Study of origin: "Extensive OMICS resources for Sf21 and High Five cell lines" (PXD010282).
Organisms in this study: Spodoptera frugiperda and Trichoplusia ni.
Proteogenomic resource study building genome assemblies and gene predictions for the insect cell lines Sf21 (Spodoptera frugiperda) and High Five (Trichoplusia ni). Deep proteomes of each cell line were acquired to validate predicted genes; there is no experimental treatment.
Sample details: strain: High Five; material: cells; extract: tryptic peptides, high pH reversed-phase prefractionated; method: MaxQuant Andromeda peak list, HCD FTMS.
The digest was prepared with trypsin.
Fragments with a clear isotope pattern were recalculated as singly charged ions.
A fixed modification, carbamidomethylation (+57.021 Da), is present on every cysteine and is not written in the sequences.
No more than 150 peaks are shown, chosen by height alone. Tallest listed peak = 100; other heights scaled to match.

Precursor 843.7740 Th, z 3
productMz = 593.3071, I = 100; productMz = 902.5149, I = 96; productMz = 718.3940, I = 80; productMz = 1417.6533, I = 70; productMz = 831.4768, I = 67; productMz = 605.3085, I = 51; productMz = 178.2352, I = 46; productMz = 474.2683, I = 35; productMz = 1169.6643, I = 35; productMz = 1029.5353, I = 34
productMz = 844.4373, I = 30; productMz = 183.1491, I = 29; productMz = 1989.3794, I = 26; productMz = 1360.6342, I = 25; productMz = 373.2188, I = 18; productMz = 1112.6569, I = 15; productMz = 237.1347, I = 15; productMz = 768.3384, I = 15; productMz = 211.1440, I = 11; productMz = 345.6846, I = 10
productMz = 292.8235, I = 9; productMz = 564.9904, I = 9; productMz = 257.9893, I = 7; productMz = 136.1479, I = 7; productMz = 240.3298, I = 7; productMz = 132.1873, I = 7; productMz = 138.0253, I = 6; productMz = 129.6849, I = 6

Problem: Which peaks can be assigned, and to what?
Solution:
| m/z | ion |
|---|---|
| 183.1491 | internal-PL-CO |
| 211.1440 | internal-PL |
| 237.1347 | b2 |
| 345.6846 | b6++ |
| 373.2188 | y3 |
| 474.2683 | y4 |
| 593.3071 | b5 |
| 605.3085 | y5 |
| 718.3940 | y6 |
| 831.4768 | y7 |
| 902.5149 | y8 |
| 1029.5353 | b9 |
| 1112.6569 | y10 |
| 1169.6643 | y11 |
| 1360.6342 | b12 |
| 1417.6533 | b13 |

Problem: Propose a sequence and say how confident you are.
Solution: HVLDQPPLEDTDGPIALIMTPTR 0.99

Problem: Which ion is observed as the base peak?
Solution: m/z 593.3071 is labelled b5, which refers to the first 5 residues (HVLDQ), charge 1+.

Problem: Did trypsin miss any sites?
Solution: No site was missed.

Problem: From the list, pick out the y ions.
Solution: y3, y4, y5, y6, y7, y8, y10 and y11.